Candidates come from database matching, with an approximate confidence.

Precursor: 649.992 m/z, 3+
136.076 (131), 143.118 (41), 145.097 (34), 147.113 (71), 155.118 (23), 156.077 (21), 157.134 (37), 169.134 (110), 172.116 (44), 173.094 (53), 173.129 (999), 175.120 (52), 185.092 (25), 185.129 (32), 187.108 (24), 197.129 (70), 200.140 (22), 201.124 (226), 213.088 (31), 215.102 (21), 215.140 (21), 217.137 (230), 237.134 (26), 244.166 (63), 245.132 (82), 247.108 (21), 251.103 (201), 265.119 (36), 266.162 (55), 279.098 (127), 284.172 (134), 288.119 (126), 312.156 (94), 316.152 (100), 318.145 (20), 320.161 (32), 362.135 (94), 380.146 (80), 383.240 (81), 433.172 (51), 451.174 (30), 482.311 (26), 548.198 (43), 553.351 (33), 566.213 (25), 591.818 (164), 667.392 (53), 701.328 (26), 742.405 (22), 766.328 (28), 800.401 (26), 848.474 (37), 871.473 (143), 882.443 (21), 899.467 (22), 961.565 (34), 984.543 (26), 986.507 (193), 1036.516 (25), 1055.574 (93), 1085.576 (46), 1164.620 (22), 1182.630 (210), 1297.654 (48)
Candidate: TVDYTADPVN[Deamidated]GFNAVVHK
Estimated confidence: 0.99
Close rivals: none found
Chemical formula: C87H130N22O29
Intensity explained: 76%
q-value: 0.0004
Measured neutral mass: 1946.954 Da
Interpreted peaks: 147.11 (y(1)+ +K), 284.17 (y(2)+ +H), 383.24 (y(3)+ +V), 482.31 (y(4)+ +V), 553.35 (y(5)+ +A), 667.39 (y(6)+ +N), 871.47 (y(8)+ +GF), 986.51 (y(9)+ +N[Deamidated]), 1085.58 (y(10)+ +V), 1182.63 (y(11)+ +P), 591.82 (y(11)++), 1297.65 (y(12)+ +D), 201.12 (b(2)+ +TV), 316.15 (b(3)+ +D), 766.33 (b(7)+), 266.16 (y(2)-H2O+), 173.13 (a(2)+), 145.10 (int. TA-CO), 169.13 (int. PV-CO), 173.09 (int. TA), 185.09 (int. DP-CO), 187.11 (int. VD-CO), 197.13 (int. PV), 213.09 (int. DP), 215.10 (int. VD), 237.13 (int. VH), 247.11 (int. YT-H2O), 251.10 (int. DY-CO), 265.12 (int. YT), 279.10 (int. DY), 288.12 (int. TAD), 312.16 (int. DPV), 362.14 (int. DYT-H2O), 380.15 (int. DYT), 136.08 (imm Y)

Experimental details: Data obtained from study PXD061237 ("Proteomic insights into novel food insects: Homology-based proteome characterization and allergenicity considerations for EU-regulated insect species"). Sample conditions: material: dried whole insect powder. Digested with trypsin. Measurements were performed with Q Exactive HF as the instrument.